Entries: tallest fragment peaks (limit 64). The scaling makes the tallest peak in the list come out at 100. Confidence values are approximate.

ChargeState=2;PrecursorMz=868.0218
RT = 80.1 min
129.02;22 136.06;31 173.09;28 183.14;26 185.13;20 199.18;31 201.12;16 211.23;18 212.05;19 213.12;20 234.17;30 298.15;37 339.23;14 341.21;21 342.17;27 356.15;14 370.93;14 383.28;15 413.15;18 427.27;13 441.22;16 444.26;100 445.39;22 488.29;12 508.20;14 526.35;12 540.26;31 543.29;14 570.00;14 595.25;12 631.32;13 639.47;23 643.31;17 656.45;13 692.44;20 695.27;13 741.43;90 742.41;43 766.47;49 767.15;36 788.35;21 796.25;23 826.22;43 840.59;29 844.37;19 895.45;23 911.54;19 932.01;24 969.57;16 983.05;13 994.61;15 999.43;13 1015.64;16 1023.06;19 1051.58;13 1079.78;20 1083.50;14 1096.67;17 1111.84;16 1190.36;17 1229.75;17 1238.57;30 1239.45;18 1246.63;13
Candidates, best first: {"VVVLEVQQVPSIPISK": 0.99}
Molecular formula: C80H139N19O23
Precursor mass error: -0.0 ppm
Explained intensity: 39%
Bond coverage: 9 of 15
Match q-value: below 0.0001
Source protein: Ubiquitin specific peptidase 19 (Usp19, A0A0A6YX42)
Position in protein: 67-82
Protein's organism: Mus musculus
Neutral mass: 1734.029 Da
Order not fixed by the main ion series: L4-E5, P10-I12, P13-I14, S15-K16
Ions assigned:
129.02;22[y1-H2O] 136.06;31[?] 173.09;28[?] 183.14;26[?] 185.13;20[?] 199.18;31[b2] 201.12;16[?] 211.23;18[?] 212.05;19[?] 213.12;20[?] 234.17;30[y2] 298.15;37[b3] 339.23;14[?] 341.21;21[?] 342.17;27[?] 356.15;14[?] 370.93;14[?] 383.28;15[a4] 413.15;18[?] 427.27;13[y4-NH3] 441.22;16[?] 444.26;100[y4] 445.39;22[y4 M+1] 488.29;12[?] 508.20;14[?] 526.35;12[?] 540.26;31[b5] 543.29;14[?] 570.00;14[?] 595.25;12[?] 631.32;13[?] 639.47;23[b6] 643.31;17[?] 656.45;13[?] 692.44;20[?] 695.27;13[?] 741.43;90[y7] 742.41;43[y7 M+1] 766.47;49[?] 767.15;36[b7] 788.35;21[?] 796.25;23[?] 826.22;43[?] 840.59;29[y8] 844.37;19[?] 895.45;23[b8] 911.54;19[?] 932.01;24[?] 969.57;16[?] 983.05;13[?] 994.61;15[b9] 999.43;13[?] 1015.64;16[?] 1023.06;19[?] 1051.58;13[?] 1079.78;20[?] 1083.50;14[?] 1096.67;17[y10] 1111.84;16[?] 1190.36;17[?] 1229.75;17[?] 1238.57;30[?] 1239.45;18[?] 1246.63;13[?]

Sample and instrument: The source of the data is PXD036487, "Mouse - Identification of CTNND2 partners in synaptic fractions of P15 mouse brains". Taxon: Mus musculus. Enzyme used for proteolysis: trypsin. Instrument: Orbitrap Fusion (fragmentation by HCD). Fragment m/z values are accurate only to about 0.5.